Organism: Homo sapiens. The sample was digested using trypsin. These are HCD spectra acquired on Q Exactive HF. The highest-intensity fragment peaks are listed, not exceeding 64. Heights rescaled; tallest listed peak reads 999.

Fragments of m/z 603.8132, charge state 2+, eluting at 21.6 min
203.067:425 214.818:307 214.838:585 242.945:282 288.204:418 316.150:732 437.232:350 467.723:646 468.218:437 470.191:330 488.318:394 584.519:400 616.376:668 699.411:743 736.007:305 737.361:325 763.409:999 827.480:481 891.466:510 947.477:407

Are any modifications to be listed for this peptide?
Yes, specifically oxidation on M5 and lactylation on K7.

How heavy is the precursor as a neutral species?
1205.612 Da, calculated as (m/z − 1.00728) × 2.

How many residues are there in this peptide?
A total of 9 residues.

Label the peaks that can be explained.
{"y2": 288.204, "y3": 488.318, "y4": 616.376, "y5": 763.409, "y6": 891.466, "b2": 203.067, "b3": 316.150, "y5-CH4SO": 699.411}

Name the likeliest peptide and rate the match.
{"SDLQM(ox)QK(lac)IR": 0.90}

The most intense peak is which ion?
m/z 763.409 represents y5, namely the last 5 residues (MQKIR), charge 1+.